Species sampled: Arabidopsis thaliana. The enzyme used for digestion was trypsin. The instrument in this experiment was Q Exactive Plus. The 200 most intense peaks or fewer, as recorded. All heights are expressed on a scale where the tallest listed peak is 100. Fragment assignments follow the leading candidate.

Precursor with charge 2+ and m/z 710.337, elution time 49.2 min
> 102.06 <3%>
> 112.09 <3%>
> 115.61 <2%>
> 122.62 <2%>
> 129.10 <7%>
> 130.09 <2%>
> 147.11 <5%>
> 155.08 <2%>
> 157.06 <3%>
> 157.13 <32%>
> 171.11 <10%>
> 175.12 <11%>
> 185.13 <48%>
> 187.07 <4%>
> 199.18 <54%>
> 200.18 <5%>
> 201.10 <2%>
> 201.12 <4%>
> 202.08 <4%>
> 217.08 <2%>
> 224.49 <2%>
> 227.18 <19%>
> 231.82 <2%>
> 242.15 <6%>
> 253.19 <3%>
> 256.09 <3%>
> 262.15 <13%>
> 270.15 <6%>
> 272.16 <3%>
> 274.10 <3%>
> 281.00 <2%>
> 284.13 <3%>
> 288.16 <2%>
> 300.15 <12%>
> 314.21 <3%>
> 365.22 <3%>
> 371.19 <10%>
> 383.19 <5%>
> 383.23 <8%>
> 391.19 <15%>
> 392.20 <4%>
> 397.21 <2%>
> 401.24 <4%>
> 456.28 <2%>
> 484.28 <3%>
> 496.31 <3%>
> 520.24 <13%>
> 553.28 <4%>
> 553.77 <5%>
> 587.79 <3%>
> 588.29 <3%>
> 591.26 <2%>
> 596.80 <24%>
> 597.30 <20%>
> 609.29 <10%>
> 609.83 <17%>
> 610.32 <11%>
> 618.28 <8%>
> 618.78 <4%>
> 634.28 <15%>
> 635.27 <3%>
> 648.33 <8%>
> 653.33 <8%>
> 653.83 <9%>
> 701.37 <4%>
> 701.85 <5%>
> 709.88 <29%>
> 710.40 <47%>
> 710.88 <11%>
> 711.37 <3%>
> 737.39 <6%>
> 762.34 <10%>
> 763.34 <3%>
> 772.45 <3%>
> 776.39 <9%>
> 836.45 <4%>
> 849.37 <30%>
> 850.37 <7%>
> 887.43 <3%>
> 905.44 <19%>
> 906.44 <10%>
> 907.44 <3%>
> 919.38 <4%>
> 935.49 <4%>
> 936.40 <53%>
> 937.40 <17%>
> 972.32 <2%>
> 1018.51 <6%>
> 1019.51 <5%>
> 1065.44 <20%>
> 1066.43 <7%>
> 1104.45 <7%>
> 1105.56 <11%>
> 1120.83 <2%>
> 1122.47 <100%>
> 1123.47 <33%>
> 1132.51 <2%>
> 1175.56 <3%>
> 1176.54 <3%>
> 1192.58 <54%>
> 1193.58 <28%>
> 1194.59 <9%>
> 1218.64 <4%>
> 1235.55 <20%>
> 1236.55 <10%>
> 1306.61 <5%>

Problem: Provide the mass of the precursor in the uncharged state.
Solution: 1418.659 Da, where the mass equals 2 times (m/z − 1.00728).

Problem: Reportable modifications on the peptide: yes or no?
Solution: Nope.

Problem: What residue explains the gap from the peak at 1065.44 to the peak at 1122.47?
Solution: Here the gap is 57.03, a match for glycine (G) with its residue mass of 57.02.

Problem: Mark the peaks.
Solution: 175.12 y1, 391.19 y3, 520.24 y4, 634.28 y5, 762.34 y6, 849.37 y7, 936.40 y8, 1065.44 y9, 1122.47 y10, 1235.55 y11, 618.28 y11²⁺, 185.13 b2, 484.28 b5, 919.38 y8-NH3, 1104.45 y10-H2O, 157.13 a2, 456.28 a5, 171.11 int. IG, 187.07 int. GE, 217.08 int. ES, 242.15 int. AIG, 256.09 int. GES-H2O, 274.10 int. GES, 300.15 int. IGE, 371.19 int. AIGE, 102.06 imm E, 112.09 imm R-NH3, 392.20 y3+i, 618.78 y11²⁺+i, 635.27 y5+i, 763.34 y6+i, 850.37 y7+i, 937.40 y8+i, 1066.43 y9+i, 1123.47 y10+i

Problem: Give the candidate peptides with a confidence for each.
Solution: LAIGESSQNESER
Conf.: 99%
Likely interfering peptide: IISSIEQKEESR, 2+, precursor 709.88. Ions: 227.18 b2, 262.15 y2, 314.21 b3, 401.24 b4, 648.33 y5, 776.39 y6, 905.44 y7, 1018.51 y8, 1192.58 y10